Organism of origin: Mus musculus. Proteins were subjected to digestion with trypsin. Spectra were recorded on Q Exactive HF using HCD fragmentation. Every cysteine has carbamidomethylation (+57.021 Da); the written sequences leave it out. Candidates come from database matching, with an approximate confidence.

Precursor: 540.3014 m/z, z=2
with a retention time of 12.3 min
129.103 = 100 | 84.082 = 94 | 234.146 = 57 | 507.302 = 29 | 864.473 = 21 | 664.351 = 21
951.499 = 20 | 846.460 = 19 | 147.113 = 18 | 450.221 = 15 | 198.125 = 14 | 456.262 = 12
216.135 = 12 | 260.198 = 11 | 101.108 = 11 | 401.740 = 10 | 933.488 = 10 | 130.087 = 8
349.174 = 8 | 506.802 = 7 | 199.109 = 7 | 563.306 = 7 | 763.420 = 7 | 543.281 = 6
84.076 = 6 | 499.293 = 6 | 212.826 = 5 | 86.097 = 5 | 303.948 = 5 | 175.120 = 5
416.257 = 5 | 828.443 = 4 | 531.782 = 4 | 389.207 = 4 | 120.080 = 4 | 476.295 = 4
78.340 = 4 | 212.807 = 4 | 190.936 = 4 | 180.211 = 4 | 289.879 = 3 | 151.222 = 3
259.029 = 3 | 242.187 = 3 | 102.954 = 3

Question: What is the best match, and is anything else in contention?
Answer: KSTVTITDSK - 99%

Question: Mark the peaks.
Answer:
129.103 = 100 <y1-H2O> | 84.082 = 94 <imm K-NH3> | 234.146 = 57 <y2> | 507.302 = 29 <none> | 864.473 = 21 <y8> | 664.351 = 21 <y6>
951.499 = 20 <y9> | 846.460 = 19 <b8> | 147.113 = 18 <y1> | 450.221 = 15 <y4> | 198.125 = 14 <b2-H2O> | 456.262 = 12 <none>
216.135 = 12 <b2> | 260.198 = 11 <none> | 101.108 = 11 <a1> | 401.740 = 10 <none> | 933.488 = 10 <b9> | 130.087 = 8 <y1-NH3>
349.174 = 8 <y3> | 506.802 = 7 <none> | 199.109 = 7 <b2-NH3> | 563.306 = 7 <y5> | 763.420 = 7 <y7> | 543.281 = 6 <none>
84.076 = 6 <none> | 499.293 = 6 <b5-H2O> | 212.826 = 5 <none> | 86.097 = 5 <imm L/I> | 303.948 = 5 <none> | 175.120 = 5 <none>
416.257 = 5 <b4> | 828.443 = 4 <b8-H2O> | 531.782 = 4 <parent-NH3++> | 389.207 = 4 <int. STVT> | 120.080 = 4 <none> | 476.295 = 4 <none>
78.340 = 4 <none> | 212.807 = 4 <none> | 190.936 = 4 <none> | 180.211 = 4 <none> | 289.879 = 3 <none> | 151.222 = 3 <none>
259.029 = 3 <none> | 242.187 = 3 <none> | 102.954 = 3 <none>

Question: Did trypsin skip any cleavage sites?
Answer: 1 in total, after K1.

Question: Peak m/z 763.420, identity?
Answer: It is y7 at m/z 763.420: the last 7 residues (VTITDSK), charge 1+.